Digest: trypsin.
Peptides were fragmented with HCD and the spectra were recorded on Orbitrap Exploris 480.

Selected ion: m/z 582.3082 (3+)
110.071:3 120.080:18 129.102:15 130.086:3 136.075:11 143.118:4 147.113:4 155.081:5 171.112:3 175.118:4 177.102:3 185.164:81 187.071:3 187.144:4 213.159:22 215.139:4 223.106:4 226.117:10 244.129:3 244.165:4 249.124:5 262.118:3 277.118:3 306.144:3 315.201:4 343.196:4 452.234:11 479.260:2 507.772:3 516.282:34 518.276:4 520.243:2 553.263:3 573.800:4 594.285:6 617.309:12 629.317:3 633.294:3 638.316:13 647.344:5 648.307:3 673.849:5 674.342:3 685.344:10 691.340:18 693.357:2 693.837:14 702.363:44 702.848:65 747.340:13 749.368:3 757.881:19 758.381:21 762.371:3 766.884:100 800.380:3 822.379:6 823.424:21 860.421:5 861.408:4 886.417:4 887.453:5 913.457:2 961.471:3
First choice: VIEGISDLRDETNRK (99%)
PTMs: none
Cleavages seen: 10 of 14
Measured neutral mass: 1743.903 Da
Order not fixed by the main ion series: L8-R9, E11-R14
Fragment matches: 766.884 (y13²⁺), 185.164 (a2), 702.363 (y12²⁺), 516.282 (y8²⁺), 213.159 (b2), 823.424 (y14²⁺), 758.381 (y13-H2O²⁺ iso1), 757.881 (y13-H2O²⁺), 129.102 (y1-H2O), 617.309 (y10²⁺), 647.344 (y5), 673.849 (y11²⁺), 147.113 (y1), 143.118 (int. GI-CO), 573.800 (y9²⁺), 507.772 (y8-NH3²⁺), 762.371 (y6), 187.071 (int. EG), 171.112 (int. GI), 130.086 (y1-NH3), 693.357 (y12-H2O²⁺)
Likely co-fragmented peptide: ATAVMPDGQFK/2 at m/z 582.79, with 244.129 (b3), 343.196 (b4), 479.260 (y4), 594.285 (y5), 691.340 (y6), 822.379 (y7)